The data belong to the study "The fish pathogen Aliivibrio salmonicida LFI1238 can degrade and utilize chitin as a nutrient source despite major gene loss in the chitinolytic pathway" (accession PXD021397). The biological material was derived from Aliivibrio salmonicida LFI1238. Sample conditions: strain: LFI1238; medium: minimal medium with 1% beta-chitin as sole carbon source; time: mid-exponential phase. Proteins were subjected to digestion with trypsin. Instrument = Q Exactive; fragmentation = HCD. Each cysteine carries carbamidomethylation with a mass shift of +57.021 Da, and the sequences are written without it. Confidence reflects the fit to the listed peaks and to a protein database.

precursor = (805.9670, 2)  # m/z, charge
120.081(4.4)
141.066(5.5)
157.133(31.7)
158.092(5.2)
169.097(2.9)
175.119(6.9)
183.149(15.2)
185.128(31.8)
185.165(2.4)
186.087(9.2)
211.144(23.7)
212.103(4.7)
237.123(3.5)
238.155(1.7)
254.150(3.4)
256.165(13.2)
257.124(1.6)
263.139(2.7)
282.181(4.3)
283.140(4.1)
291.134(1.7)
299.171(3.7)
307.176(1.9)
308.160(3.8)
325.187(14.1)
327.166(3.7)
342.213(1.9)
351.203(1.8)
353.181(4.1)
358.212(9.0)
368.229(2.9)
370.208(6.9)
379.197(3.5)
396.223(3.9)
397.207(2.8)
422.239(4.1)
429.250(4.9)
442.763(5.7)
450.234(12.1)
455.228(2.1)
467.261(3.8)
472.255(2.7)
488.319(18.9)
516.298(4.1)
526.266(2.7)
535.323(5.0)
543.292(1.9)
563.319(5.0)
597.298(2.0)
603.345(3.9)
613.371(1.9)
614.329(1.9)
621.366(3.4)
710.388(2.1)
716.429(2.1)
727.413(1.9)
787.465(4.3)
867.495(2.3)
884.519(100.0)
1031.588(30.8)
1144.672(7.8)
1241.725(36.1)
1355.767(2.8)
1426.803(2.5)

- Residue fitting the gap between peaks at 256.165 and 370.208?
  The gap comes to 114.043. The residue that fits is asparagine (N), residue mass 114.043.

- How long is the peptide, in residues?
  15 amino acid residues.

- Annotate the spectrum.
  175.119 y1 +R | 488.319 y4 +SLL | 603.345 y5 +D | 716.429 y6 +L | 787.465 y7 +A | 884.519 y8 +P | 442.763 y8++ | 1031.588 y9 +F | 516.298 y9++ | 1144.672 y10 +L | 1241.725 y11 +P | 621.366 y11++ | 1355.767 y12 +N | 1426.803 y13 +A | 185.128 b2 +AI | 256.165 b3 +A | 370.208 b4 +N | 467.261 b5 +P | 727.413 b7 +LF | 158.092 y1-NH3 | 867.495 y8-NH3 | 238.155 b3-H2O | 353.181 b4-NH3 | 450.234 b5-NH3 | 563.319 b6-NH3 | 710.388 b7-NH3 | 157.133 a2 | 342.213 a4 | 169.097 internal-PA | 183.149 internal-PL-CO | 186.087 internal-AN | 211.144 internal-PL | 212.103 internal-NP | 282.181 internal-PAL | 283.140 internal-ANP | 299.171 internal-IAN | 325.187 internal-NPL | 358.212 internal-PLF | 396.223 internal-IANP | 397.207 internal-PALD | 429.250 internal-LFPA | 472.255 internal-NPLF | 120.081 Imm-F

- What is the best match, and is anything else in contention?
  {"AIANPLFPALDSLLR": "99%"}

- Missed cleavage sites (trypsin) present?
  None were missed.